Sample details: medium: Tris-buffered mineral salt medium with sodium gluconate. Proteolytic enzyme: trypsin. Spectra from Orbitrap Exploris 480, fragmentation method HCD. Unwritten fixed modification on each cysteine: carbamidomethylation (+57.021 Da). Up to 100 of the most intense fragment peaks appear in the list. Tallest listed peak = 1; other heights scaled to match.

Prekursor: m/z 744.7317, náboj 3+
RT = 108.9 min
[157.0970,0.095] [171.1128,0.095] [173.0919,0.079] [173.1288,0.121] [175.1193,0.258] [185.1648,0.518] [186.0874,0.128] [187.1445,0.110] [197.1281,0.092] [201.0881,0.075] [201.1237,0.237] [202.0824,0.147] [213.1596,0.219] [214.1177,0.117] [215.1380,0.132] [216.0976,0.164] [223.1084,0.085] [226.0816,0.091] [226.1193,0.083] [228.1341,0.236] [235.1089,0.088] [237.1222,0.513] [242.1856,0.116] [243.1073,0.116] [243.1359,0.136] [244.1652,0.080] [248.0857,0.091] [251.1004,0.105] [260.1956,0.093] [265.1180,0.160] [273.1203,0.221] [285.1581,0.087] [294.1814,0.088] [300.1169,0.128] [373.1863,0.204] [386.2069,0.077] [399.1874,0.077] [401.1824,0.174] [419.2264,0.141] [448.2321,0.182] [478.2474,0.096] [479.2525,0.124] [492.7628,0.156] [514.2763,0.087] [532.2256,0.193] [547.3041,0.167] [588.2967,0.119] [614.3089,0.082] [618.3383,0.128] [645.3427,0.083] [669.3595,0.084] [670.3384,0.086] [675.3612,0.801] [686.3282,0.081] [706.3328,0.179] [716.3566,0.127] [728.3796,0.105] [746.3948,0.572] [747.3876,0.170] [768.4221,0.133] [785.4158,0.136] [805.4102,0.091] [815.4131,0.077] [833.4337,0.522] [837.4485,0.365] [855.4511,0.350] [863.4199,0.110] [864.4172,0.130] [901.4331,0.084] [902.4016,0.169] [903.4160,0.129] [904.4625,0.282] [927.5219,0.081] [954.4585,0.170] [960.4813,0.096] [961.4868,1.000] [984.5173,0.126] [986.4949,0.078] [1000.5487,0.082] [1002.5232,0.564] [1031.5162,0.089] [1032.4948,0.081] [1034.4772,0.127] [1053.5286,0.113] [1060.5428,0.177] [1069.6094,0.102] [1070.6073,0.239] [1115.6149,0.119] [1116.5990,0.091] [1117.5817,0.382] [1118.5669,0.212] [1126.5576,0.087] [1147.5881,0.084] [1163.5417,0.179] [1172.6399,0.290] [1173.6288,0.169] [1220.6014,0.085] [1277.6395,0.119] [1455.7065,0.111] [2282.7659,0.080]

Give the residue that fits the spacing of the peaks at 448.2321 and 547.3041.
Subtraction gives 99.0720, which matches the residue mass of valine (V) (99.0684).

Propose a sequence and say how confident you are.
  AGLKPSDVSFIGVGASAGAVAAMR (99%)

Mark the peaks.
* 157.0970 = GV internal
* 171.1128 = GL internal
* 175.1193 = y1
* 214.1177 = GVG internal
* 216.0976 = GAS internal
* 228.1341 = VGA internal
* 235.1089 = SF internal
* 242.1856 = LK internal
* 300.1169 = PSD internal
* 399.1874 = PSDV internal
* 419.2264 = b9-H2O 2+
* 448.2321 = y4
* 492.7628 = b10-H2O 2+
* 547.3041 = y5
* 618.3383 = y6
* 669.3595 = b7
* 675.3612 = y7
* 746.3948 = y8
* 768.4221 = b8
* 815.4131 = y9-H2O
* 833.4337 = y9
* 837.4485 = b9-H2O
* 855.4511 = b9
* 904.4625 = y10
* 961.4868 = y11
* 984.5173 = b10-H2O
* 1002.5232 = b10
* 1060.5428 = y12
* 1115.6149 = b11
* 1116.5990 = prec 2+
* 1117.5817 = y13
* 1172.6399 = b12